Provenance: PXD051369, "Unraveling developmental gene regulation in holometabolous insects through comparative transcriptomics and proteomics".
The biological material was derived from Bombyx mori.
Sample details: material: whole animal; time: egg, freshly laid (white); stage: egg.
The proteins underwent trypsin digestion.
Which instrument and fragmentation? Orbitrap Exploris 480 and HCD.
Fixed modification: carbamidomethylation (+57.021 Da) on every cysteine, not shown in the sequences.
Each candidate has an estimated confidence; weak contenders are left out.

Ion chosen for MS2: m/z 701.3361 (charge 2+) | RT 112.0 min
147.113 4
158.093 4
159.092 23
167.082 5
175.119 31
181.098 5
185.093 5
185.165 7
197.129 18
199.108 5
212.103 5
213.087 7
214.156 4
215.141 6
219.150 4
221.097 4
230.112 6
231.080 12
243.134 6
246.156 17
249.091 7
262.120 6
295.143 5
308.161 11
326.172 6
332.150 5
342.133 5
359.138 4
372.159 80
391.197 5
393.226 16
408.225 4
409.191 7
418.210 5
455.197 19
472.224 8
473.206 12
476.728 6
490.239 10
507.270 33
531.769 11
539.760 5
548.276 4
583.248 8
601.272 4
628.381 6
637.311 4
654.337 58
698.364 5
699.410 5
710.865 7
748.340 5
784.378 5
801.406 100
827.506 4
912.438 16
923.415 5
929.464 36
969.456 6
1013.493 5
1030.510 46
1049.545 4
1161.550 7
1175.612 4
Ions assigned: 175.119 = y1 +R; 246.156 = y2 +A; 393.226 = y3 +F; 507.270 = y4 +N; 654.337 = y5 +F; 801.406 = y6 +F; 929.464 = y7 +Q; 1030.510 = y8 +T; 372.159 = b3 +[-17.0265]-QIM[+15.9949]; 473.206 = b4 +T; 601.272 = b5 +Q; 748.340 = b6 +F; 158.093 = y1-NH3; 490.239 = y4-NH3; 637.311 = y5-NH3; 784.378 = y6-NH3; 912.438 = y7-NH3; 1013.493 = y8-NH3; 308.161 = b3-CH4SO; 455.197 = b4-H2O; 583.248 = b5-H2O; 197.129 = a2; 212.103 = int. TQ-H2O; 221.097 = int. M[+15.9949]T-CO; 230.112 = int. TQ; 231.080 = int. M[+15.9949]T-H2O; 249.091 = int. M[+15.9949]T; 262.120 = int. FN; 295.143 = int. FF; 409.191 = int. FFN
Top hit: [-17.0265]-QIM[+15.9949]TQFFNFAR - 99%
Mods: cyclisation to pyroglutamate on the N-terminus and oxidation on M3
Theoretical neutral mass: 1400.6547 Da
Precursor mass error: +2.1 ppm
Intensity explained: 75%
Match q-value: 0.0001
Neutral mass: 1400.658 Da
Stretches of unproven order: Q1-M3